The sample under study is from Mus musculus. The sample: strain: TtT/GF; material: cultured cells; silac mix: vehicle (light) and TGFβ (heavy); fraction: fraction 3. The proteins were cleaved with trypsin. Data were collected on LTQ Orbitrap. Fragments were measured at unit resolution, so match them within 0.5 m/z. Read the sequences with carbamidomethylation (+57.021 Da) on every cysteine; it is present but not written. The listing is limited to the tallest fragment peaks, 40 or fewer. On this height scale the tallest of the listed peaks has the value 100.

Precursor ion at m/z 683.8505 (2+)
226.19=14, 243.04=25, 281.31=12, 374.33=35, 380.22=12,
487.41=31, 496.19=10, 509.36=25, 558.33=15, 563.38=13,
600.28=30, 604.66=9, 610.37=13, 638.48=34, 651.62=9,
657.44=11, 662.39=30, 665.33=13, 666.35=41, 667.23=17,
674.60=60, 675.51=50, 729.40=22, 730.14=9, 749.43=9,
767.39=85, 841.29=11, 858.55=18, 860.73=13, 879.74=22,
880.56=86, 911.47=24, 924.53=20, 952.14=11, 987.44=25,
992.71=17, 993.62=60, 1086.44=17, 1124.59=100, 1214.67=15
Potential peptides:
1. NQMLIEEEVQK[+6.0201], confident, 99%
Modifications: a heavy SILAC label on K11
Theoretical neutral mass: 1365.6905 Da
Mass error: -3.0 ppm
Intensity explained: 68%
Bonds covered: 9 of 10
Protein match: Ubiquitin carboxyl-terminal hydrolase isozyme L5 (Uchl5, Q9WUP7)
Protein positions: 267-277
Species: Mus musculus
Measured neutral mass: 1365.686 Da
Residues whose order the peaks leave open: N1-Q2
Marked peaks: 1124.59 [y9], 880.56 [y7], 767.39 [y6], 993.62 [y8], 674.60 [precursor-H2O(2+)], 374.33 [b3], 638.48 [y5], 487.41 [b4], 600.28 [b5], 987.44 [b8], 243.04 [b2], 509.36 [y4], 729.40 [b6], 858.55 [b7], 1086.44 [b9], 1214.67 [b10], 226.19 [b2-NH3], 380.22 [y3], 281.31 [y2], 841.29 [b7-NH3], 749.43 [y6-H2O]